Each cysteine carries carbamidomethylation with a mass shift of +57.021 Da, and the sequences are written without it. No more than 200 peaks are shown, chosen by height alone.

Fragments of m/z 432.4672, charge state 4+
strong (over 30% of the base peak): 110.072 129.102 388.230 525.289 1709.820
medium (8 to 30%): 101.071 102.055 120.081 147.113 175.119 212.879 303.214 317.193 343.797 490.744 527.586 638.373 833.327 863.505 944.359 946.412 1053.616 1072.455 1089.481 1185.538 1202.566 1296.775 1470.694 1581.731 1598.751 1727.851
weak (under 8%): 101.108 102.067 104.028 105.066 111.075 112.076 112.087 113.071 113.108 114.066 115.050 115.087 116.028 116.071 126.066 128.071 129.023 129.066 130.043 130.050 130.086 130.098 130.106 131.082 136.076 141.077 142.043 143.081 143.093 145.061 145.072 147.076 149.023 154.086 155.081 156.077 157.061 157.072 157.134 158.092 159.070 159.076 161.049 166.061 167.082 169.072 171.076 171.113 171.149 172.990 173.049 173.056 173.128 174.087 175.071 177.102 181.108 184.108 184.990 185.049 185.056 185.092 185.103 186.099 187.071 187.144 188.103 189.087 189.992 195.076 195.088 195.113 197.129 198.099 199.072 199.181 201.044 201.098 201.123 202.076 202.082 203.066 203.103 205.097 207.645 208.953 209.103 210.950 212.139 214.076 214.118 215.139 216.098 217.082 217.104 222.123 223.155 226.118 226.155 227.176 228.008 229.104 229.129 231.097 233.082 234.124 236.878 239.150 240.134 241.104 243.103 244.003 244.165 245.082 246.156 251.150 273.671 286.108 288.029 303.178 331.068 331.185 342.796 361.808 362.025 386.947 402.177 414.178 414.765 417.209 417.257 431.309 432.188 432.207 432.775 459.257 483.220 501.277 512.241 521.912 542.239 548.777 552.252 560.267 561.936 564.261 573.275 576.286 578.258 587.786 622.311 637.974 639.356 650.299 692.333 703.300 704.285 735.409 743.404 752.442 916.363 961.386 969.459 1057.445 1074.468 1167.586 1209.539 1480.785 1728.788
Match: KQSTDRDEELHAAAR (prob. 99%)
Mods: none
Theoretical neutral mass: 1725.8394 Da
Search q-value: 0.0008
Matched peaks:
* 101.071 = immonium Q
* 101.108 = a1
* 102.055 = immonium E
* 110.072 = immonium H
* 111.075 = immonium H M+1
* 112.087 = immonium R-NH3
* 115.087 = internal AA-CO
* 120.081 = b2-H2O++
* 143.081 = internal AA
* 158.092 = y1-NH3
* 171.076 = internal ST-H2O
* 175.119 = y1
* 181.108 = internal HA-CO
* 188.103 = internal QS-CO
* 189.087 = internal ST
* 199.072 = internal TD-H2O
* 209.103 = internal HA
* 214.118 = b4-H2O++
* 216.098 = internal QS
* 217.082 = internal TD
* 223.155 = internal LH-CO
* 229.129 = y2-NH3
* 239.150 = b2-H2O
* 240.134 = b2-NH3
* 246.156 = y2
* 251.150 = internal LH
* 317.193 = y3
* 388.230 = y4
* 525.289 = y5
* 560.267 = b5
* 576.286 = precursor+++
* 638.373 = y6
* 692.333 = y12++
* 1072.455 = b9-NH3
* 1089.481 = b9
* 1167.586 = y10
* 1185.538 = b10-NH3
* 1202.566 = b10
* 1470.694 = y13
* 1581.731 = y14-NH3
* 1598.751 = y14

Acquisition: The specimen is from Nicotiana benthamiana. Experimental condition: material: leaf; extract: streptavidin-enriched biotinylated proteins; treatment: biotin labelling; method: Q Exactive HF, top7; pooled peak list. Digestion protease: trypsin. Fragment peaks have been charge-reduced to 1+ wherever their charge could be determined.